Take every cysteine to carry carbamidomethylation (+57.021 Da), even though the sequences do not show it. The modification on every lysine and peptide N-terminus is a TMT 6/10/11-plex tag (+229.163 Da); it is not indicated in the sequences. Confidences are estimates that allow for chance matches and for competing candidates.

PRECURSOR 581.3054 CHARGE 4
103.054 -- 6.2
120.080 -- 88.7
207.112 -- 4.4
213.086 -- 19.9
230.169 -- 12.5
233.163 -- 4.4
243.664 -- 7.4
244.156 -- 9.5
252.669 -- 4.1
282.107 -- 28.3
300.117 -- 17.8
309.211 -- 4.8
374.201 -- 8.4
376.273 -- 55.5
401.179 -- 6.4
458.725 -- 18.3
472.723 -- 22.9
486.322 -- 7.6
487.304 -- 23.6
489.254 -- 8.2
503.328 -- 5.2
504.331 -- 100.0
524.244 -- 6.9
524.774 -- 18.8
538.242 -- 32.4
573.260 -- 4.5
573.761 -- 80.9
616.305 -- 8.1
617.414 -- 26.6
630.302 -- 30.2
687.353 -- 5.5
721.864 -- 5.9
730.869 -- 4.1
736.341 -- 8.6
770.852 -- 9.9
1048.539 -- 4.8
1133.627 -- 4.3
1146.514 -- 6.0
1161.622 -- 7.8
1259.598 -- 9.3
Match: RYS(ph)EVMALPDSFIQK (99%)
Precursor mass error: +1.2 ppm
Share of listed intensity explained: 89%
Bond coverage: 8 of 14
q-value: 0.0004
Source protein: Pyruvate kinase (pklr, Q7SXK3)
Taxon: Danio rerio
Stretches of unproven order: R1-V5, P9-D10, S11-F12
Peak labels: 376.273 -> y1 | 504.331 -> y2 | 252.669 -> y2²⁺ | 617.414 -> y3 | 309.211 -> y3²⁺ | 472.723 -> b5²⁺ | 538.242 -> b6²⁺ | 1146.514 -> b7 | 573.761 -> b7²⁺ | 1259.598 -> b8 | 630.302 -> b8²⁺ | 736.341 -> b10²⁺ | 486.322 -> y2-H2O | 487.304 -> y2-NH3 | 244.156 -> y2-NH3²⁺ | 374.201 -> b4-H3PO4²⁺ | 489.254 -> b6-H3PO4²⁺ | 1048.539 -> b7-H3PO4 | 524.774 -> b7-H3PO4²⁺ | 1161.622 -> b8-H3PO4 | 687.353 -> b10-H3PO4²⁺ | 730.869 -> b11-H3PO4²⁺ | 770.852 -> b11-H2O²⁺ | 213.086 -> int. PD | 282.107 -> int. PDS-H2O | 300.117 -> int. PDS | 120.080 -> imm F | 230.169 -> intact tag

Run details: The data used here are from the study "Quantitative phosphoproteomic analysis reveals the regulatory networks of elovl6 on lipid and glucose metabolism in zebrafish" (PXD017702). Sample: Danio rerio. The peptides come from proteins digested with trypsin. MS2 spectra: HCD, acquired on Q Exactive Plus.